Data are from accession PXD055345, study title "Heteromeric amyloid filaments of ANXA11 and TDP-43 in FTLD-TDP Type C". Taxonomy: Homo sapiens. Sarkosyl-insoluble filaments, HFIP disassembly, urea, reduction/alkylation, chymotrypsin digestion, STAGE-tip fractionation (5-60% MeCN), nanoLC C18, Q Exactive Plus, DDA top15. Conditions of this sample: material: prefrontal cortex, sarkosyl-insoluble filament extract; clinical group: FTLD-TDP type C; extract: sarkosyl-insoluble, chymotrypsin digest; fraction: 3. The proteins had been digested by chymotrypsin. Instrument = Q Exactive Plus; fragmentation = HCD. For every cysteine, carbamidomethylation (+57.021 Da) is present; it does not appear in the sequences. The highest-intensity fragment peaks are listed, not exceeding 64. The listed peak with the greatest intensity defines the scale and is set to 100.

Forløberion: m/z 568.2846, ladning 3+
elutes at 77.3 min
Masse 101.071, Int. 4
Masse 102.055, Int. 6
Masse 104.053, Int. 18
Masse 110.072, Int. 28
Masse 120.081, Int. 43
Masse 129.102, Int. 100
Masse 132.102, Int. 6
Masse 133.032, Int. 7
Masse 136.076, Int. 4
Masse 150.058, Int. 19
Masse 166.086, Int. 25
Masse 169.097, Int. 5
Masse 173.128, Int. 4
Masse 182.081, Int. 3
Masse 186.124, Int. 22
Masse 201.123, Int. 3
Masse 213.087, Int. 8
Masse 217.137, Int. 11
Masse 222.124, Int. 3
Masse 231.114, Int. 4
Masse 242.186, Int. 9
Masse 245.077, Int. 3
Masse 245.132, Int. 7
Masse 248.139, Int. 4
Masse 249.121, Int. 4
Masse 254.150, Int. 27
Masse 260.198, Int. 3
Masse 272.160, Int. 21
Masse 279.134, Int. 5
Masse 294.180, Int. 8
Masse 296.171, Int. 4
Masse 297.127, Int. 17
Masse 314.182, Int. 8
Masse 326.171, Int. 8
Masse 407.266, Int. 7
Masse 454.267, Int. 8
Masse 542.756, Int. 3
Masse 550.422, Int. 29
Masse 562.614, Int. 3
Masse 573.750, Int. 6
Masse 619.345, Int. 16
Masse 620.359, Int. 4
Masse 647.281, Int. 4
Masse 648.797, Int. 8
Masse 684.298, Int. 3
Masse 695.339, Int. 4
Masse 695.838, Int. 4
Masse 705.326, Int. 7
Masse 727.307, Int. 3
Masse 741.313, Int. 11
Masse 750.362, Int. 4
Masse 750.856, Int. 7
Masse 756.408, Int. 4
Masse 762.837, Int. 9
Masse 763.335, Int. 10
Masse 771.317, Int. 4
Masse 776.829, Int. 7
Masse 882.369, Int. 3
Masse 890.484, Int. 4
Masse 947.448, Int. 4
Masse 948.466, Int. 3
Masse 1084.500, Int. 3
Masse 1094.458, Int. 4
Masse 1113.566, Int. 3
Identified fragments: 166.09 -> y1+; 294.18 -> y2+; 407.27 -> y3+; 619.35 -> y5+; 756.41 -> y6+; 1113.57 -> y9+; 695.34 -> y11++; 186.12 -> b2+; 314.18 -> b3+; 705.33 -> b6+; 947.45 -> b8+; 1084.50 -> b9+; 542.76 -> b9++; 648.80 -> b11++; 750.36 -> y12-H2O++; 750.86 -> y12-NH3++; 169.10 -> b2-NH3+; 296.17 -> b3-H2O+; 222.12 -> b4-H2O++; 562.61 -> precursor-NH3+++; 326.17 -> int PDL; 454.27 -> int PDLK; 101.07 -> Imm-Q; 102.06 -> Imm-E; 110.07 -> Imm-H; 120.08 -> Imm-F; 695.84 -> y11++ M+1
Call: GKQFEDELHPDLKF (confidence 0.99)
Molecular formula: C78H115N19O24
Theoretical neutral mass: 1701.8362 Da
Mass error: -2.5 ppm
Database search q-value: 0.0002